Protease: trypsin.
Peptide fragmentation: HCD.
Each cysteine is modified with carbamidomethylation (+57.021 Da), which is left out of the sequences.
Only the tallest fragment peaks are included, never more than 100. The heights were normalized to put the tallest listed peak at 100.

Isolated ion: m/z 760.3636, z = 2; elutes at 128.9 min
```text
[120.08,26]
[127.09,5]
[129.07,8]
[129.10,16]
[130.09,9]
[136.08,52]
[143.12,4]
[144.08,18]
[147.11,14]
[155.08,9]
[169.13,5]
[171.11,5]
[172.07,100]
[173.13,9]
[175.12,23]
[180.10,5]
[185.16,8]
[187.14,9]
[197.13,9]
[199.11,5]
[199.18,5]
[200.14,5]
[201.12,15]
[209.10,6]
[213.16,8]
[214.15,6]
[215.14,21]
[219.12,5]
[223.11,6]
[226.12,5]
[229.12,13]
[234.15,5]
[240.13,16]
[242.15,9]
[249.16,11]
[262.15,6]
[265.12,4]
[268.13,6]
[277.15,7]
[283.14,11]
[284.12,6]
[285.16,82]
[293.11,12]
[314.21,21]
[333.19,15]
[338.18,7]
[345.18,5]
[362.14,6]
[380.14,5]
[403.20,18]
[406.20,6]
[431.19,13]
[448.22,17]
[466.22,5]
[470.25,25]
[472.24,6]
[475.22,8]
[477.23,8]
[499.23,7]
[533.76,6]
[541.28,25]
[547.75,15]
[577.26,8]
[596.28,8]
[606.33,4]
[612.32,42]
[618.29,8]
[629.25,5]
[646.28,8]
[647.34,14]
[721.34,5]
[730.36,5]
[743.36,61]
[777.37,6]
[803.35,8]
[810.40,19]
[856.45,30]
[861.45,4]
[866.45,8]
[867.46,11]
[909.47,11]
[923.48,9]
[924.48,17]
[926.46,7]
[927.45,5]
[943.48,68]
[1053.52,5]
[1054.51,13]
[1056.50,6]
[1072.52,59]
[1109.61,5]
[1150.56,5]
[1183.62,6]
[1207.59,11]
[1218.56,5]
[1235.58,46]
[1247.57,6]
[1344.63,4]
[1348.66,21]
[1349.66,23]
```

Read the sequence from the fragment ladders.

The neutral mass calculated from the precursor m/z 760.3636 and charge 2+ is 1518.713 Da.

From the C-terminus, the y series, with water plus one proton (19.018) as its origin:
y1 175.12: +156.10 = R
y2 262.15: +87.03 = S
y3 333.19: +71.04 = A
y4 470.25: +137.06 = H
y5 541.28: +71.03 = A
y6 612.32: +71.04 = A
y7 743.36: +131.04 = M
y8 856.45: +113.09 = L/I
y9 943.48: +87.03 = S
y10 1072.52: +129.04 = E
y11 1235.58: +163.06 = Y
y12 1348.66: +113.08 = L/I
Mass difference, last y ion to MH+: 171.06 = a gap (could be G + N, in either order)

b series, N-terminal end first, starting from the mass of a proton (1.007):
b(n) 172.07: +171.06 = a gap (could be G + N, in either order)
b(n) 285.16: +113.09 = L/I
b(n) 448.22: +163.06 = Y
b(n) 577.26: +129.04 = E
b(n) 777.37: +200.11 = a gap (could be L/I + S, or T + V, in either order)

Putting the steps together: {171.06}LYESLMAAHASR. This is not a full sequence. L stands for leucine or isoleucine, which have the same mass.

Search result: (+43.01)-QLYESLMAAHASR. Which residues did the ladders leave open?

Gap 171.06 -> (+43.01)-Q (171.064)
Whole peptide: calculated 1518.725 Da, measured 1518.713.

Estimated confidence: 0.99
Fragment ions: Y immonium = 136.08; a1 = 144.08; b1 = 172.07; int. SL-CO = 173.13; y1 = 175.12; int. SL = 201.12; int. AH = 209.10; int. LY-CO = 249.16; y2 = 262.15; int. YE-CO = 265.12; b2-NH3 = 268.13; int. LY = 277.15; b2 = 285.16; int. YE = 293.11; y3 = 333.19; int. YES-H2O = 362.14; int. YES = 380.14; int. SLMA = 403.20; int. LYE = 406.20; b3-NH3 = 431.19; b3 = 448.22; y4 = 470.25; y9++ = 472.24; y5 = 541.28; b4 = 577.26; y6 = 612.32; y11++ = 618.29; b5-H2O = 646.28; y7 = 743.36; b6 = 777.37; y8 = 856.45; y9 = 943.48; y10-H2O = 1054.51; y10 = 1072.52; y11-NH3 = 1218.56; y11 = 1235.58; y12 = 1348.66; y12 isotope = 1349.66
Probably co-isolated: YGPQYGHPPPPPPPPEYGPHADSPVLM(+15.99)VYGLDQSK, 5+, precursor 760.96. Ions: y1 = 147.11; y2 = 234.15; y4 = 477.23; b7 = 803.35; y7 = 810.40; y8 = 909.47; y9 = 1056.50